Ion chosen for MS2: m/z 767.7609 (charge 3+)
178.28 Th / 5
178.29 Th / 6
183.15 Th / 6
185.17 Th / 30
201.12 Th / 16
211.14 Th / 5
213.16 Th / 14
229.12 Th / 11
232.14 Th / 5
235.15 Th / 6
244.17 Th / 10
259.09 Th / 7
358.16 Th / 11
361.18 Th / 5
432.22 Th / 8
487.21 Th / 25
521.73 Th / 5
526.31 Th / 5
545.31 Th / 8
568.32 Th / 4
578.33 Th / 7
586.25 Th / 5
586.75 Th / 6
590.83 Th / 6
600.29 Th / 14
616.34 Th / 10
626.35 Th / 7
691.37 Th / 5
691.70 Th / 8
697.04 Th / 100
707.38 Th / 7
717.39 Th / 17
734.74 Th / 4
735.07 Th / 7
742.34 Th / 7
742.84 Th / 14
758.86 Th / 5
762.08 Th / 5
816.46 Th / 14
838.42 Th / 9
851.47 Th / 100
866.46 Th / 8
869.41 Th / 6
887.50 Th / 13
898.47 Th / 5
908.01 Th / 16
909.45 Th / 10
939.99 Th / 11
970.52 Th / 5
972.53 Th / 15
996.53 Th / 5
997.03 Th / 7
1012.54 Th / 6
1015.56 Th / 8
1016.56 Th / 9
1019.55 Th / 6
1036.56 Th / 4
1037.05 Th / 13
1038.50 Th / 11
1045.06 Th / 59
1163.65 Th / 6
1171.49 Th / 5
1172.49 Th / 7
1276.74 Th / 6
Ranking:
- VLPLNELKDKLEAMEGVQFK	90%
Chemical formula: C104H173N25O31S
Monoisotopic mass: 2300.2450 Da
Share of listed intensity explained: 37%
Bonds covered: 9 of 19
Protein: Chromosome partition protein MukB (mukB, Q8XDG0)
Position in protein: 147-166
Taxon: Escherichia coli
Stretches of unproven order: N5-L11, G16-K20
Interpreted peaks: y18+++ = 697.04 | y18++ = 1045.06 | a2 = 185.17 | b2 = 213.16 | y16++ = 939.99 | y9 = 1038.50 | y8 = 909.45 | y7 = 838.42 | internal GVQF = 432.22 | y5 = 578.33 | y19+++ 13C = 735.07 | y17++ 13C = 997.03 | y6 = 707.38 | y17++ = 996.53 | precursor-NH3+++ = 762.08 | y19+++ = 734.74

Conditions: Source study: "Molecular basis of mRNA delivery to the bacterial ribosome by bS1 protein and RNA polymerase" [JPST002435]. Organism: Escherichia coli. Experimental condition: fraction: peptide SEC fraction 8. The protein sample was treated with trypsin for digestion. The instrument was Orbitrap Fusion Lumos, and the fragmentation method was HCD.